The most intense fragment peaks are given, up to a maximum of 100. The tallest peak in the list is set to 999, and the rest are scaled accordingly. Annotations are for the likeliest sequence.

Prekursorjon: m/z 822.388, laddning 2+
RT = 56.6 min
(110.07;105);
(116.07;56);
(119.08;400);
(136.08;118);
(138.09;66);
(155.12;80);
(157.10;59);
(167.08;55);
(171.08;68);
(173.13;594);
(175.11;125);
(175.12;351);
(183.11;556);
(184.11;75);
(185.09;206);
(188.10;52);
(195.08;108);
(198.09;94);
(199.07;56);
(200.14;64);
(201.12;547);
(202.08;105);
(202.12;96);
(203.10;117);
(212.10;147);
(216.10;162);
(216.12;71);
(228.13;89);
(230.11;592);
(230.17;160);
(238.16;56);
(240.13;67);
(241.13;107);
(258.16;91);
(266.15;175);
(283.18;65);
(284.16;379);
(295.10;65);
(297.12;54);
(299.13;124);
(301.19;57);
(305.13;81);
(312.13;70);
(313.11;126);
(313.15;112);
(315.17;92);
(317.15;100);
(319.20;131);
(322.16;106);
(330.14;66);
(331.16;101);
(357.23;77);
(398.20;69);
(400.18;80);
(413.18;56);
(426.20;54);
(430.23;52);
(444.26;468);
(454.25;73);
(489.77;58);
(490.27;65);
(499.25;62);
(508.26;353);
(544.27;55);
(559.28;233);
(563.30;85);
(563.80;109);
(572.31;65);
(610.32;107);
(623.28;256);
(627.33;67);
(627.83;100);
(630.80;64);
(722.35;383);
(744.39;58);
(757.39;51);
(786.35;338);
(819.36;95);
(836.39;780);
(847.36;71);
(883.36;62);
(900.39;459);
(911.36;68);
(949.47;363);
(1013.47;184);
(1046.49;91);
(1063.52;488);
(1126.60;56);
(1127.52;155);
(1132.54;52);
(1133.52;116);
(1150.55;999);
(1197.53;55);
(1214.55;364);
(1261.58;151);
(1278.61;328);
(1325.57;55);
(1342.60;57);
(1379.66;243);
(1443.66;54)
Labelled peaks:
immonium Y 136.08
a(2) 173.13
y(1) 175.12
b(2)-18 183.11
b(2) 201.12
y(2)-64 258.16
b(3)-18 284.16
int(TQS-18) 299.13
y(2)-17 305.13
int(QSN-18) 312.13
int(TTQ-18) 313.15
int(SNL) 315.17
int(TQS) 317.15
y(2) 322.16
int(QSN) 330.14
int(TTQ) 331.16
y(3)-64 357.23
b(4) 430.23
y(4)-64 444.26
b(5)-18 499.25
y(4) 508.26
y(5)-64 559.28
y(5) 623.28
y(6)-64 722.35
b(7) 744.39
y(6) 786.35
y(7)-64 836.39
y(7)-17 883.36
y(7) 900.39
y(8)-64 949.47
y(8) 1013.47
y(9)-64 1063.52
y(9) 1127.52
y(10)-64 1150.55
y(10)-17 1197.53
y(10) 1214.55
y(11)-64 1278.61
y(11)-17 1325.57
y(11) 1342.60
y(12)-64 1379.66
y(12) 1443.66
Top candidate: VTTQSNLNYDSVM[+15.9949]R
Match confidence: near certain
Chemical formula: C67H110N20O26S | Monoisotopic mass: 1642.7621 Da | Share of listed intensity explained: 64% | Bond coverage: 11 of 13 | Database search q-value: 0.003 | Neutral mass: 1642.761 Da | Stretches of unproven order: V1-T2, S11-V12

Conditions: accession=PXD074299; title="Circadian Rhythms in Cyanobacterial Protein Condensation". Taxonomy: Synechococcus elongatus PCC 7942 = FACHB-805. The study asks how the circadian clock controls glycogen metabolism in the cyanobacterium Synechococcus elongatus PCC 7942, focusing on rhythmic condensation of glycogen synthase GlgA. Cells collected at dawn and dusk were separated into insoluble pellet and soluble supernatant fractions, and their proteomes were compared by TMT-labelled quantitative proteomics. Recorded for this sample: strain: PCC 7942; time: dawn; extract: soluble supernatant fraction. Peptides were produced with trypsin as the protease. Recorded with HCD fragmentation (instrument: Orbitrap Fusion Lumos).